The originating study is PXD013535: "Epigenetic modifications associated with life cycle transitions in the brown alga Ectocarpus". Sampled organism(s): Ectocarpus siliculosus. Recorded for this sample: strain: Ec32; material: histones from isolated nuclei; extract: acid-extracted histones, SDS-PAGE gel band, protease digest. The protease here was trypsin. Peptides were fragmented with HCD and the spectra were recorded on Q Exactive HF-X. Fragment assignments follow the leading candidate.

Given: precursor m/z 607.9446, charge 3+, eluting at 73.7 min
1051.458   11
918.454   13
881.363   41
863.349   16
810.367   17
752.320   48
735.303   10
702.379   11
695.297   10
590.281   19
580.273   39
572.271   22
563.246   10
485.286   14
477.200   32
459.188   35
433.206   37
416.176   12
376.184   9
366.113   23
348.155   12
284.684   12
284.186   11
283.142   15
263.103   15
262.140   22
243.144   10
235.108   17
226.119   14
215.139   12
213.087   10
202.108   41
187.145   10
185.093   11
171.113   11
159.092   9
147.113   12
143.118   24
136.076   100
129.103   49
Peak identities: y(2) +KD 262.140; y(3) +N 376.184; y(4) +G 433.206; y(5) +F 580.273; y(6) +D 695.297; y(6)^2+ 348.155; y(7) +G 752.320; y(8) +E 881.363; y(10) +GI 1051.458; y(4)-NH3 416.176; y(5)-NH3 563.246; y(7)-NH3 735.303; y(8)-H2O 863.349; b(2)-H2O 213.087; b(4)-H2O 477.200; b(5)-H2O 590.281; b(7)-H2O 810.367; internal GI-CO 143.118; internal GI 171.113; internal TL-CO 187.145; internal TL 215.139; internal DF-CO 235.108; internal NK 243.144; internal DF 263.103; imm. Y 136.076
Sequences that fit: {"ETYTLYGIEGDFGNKD": "99%"}
Molecular formula: C81H116N18O30 | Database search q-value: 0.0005 | Species: Ectocarpus siliculosus | Cleavage: one end was not made by the enzyme